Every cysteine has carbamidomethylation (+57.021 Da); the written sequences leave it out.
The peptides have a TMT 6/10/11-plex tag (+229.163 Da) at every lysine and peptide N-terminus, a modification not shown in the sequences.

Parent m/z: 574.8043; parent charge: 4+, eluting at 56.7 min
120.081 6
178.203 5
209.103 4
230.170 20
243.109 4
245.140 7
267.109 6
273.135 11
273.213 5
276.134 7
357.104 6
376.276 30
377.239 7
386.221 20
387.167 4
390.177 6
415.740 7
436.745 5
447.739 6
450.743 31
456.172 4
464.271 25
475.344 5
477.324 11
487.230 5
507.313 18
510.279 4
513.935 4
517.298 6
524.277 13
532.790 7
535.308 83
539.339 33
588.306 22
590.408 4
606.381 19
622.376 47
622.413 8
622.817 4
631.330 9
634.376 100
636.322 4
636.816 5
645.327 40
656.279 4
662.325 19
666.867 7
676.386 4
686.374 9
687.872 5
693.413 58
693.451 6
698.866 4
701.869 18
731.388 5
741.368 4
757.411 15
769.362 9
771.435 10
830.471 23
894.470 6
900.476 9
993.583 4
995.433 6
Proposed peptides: {"FSAVHEFQNLHAM(ox)YK": "99%"}
Modified residues: oxidation on M13
Molecular formula: C100[13C]8H160N24[15N]2O27S
Calculated monoisotopic mass: 2295.1876 Da
Precursor error: +0.2 ppm
Share of listed intensity explained: 81%
Backbone bonds with an ion: 14 of 14
Organism: Mus musculus
Observed mass: 2295.188 Da
Peak identities:
y_1 376.28
y_2 539.34
y_3 686.37
y_4 757.41
y_5 894.47
y_5++ 447.74
y_9++ 698.87
b_1 377.24
b_2 464.27
b_3 535.31
b_4 634.38
b_5 771.44
b_5++ 386.22
b_6 900.48
b_6++ 450.74
b_7++ 524.28
b_8++ 588.31
b_9++ 645.33
b_10++ 701.87
b_11+++ 513.94
y_3-CH4SO 622.38
y_4-CH4SO 693.41
y_5-CH4SO 830.47
y_5-CH4SO++ 415.74
y_9-CH4SO++ 666.87
b_3-H2O 517.30
b_9-H2O++ 636.32
b_9-NH3++ 636.82
a_3 507.31
a_4 606.38
HA internal 209.10
QN internal 243.11
HE internal 267.11
FQ internal 276.13
FQN internal 390.18
Imm-F 120.08
cleaved tag 230.17

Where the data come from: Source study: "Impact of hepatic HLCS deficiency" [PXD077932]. The sample was prepared from Mus musculus. Sample details: run type: fraction series; material: liver; genotype: Hlcs floxed; time: 24 h fasted; tmt mix: eGFP-injected control and iCre-injected Hlcs liver knockout; fraction: 11. The proteins were cleaved with trypsin. Instrument: Orbitrap Fusion Lumos; fragmentation: HCD.